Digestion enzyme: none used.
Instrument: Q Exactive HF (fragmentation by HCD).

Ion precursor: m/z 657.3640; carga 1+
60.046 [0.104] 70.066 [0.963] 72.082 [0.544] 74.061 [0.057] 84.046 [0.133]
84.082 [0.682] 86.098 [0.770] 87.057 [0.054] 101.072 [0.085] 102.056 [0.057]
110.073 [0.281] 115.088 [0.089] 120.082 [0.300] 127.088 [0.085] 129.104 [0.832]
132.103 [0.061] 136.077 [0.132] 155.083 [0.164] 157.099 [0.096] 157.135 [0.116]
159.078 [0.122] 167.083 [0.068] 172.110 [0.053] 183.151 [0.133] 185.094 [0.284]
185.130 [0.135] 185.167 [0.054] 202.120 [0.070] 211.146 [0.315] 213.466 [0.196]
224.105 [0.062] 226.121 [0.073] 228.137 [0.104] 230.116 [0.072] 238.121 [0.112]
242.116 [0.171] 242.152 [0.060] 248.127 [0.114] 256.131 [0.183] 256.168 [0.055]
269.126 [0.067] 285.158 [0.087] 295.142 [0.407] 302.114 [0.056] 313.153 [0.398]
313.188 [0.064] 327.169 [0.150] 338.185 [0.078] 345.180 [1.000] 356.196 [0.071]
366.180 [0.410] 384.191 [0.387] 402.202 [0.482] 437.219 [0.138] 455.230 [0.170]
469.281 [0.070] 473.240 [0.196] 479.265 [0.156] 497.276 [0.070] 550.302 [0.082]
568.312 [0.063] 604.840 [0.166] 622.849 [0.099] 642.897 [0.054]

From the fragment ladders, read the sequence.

The precursor has m/z 657.3640 and charge 1+, which gives a neutral mass of 656.357 Da.

y ions, from the C-terminus, starting at water plus a proton (19.018):
y 248.127: +229.109 = a gap that may be Q + T (this step gives no order)
y 345.180: +97.053 = P
y 402.202: +57.022 = G
y 473.240: +71.038 = A
From the last y ion up to MH+: 184.12 = a gap that may be A + L/I (this step gives no order)

b fragments, read from the N-terminus, starting with one proton (1.007):
b2 185.130: +184.123 = a gap that may be A + L/I (this step gives no order)
b3 256.168: +71.038 = A
b4 313.188: +57.020 = G
b6 497.276: +184.088 = a gap that may be P + S (this step gives no order)
b7 568.312: +71.036 = A
Difference between MH+ less water and the last b ion: 71.04 = A

Across the two ladders, b 497.276 to the complement of y 248.127: 87.03 = S

From these steps alone: [gap 184.123]AGPSAA.

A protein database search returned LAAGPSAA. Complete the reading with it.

184.123 Da is LA, whose residues add up to 184.121.
Calculated mass 656.349 Da; observed 656.357 Da.

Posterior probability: 0.90
Lower-ranked matches: GPSAAALA - 0.10
Fragment matches (top candidate): immonium S (60.046); immonium P (70.066); immonium L/I (86.098); a2 (157.135); b2 (185.130); internal GPS-H2O (224.105); internal AGP (226.121); y3-H2O (230.116); internal PSA-H2O (238.121); internal GPS (242.116); y3 (248.127); internal PSA (256.131); b3 (256.168); internal AGPS (313.153); b4 (313.188); y4-H2O (327.169); y4 (345.180); y5-H2O (384.191); y5 (402.202); y6-H2O (455.230); a6 (469.281); y6 (473.240); b6-H2O (479.265); b6 (497.276); b7-H2O (550.302); b7 (568.312)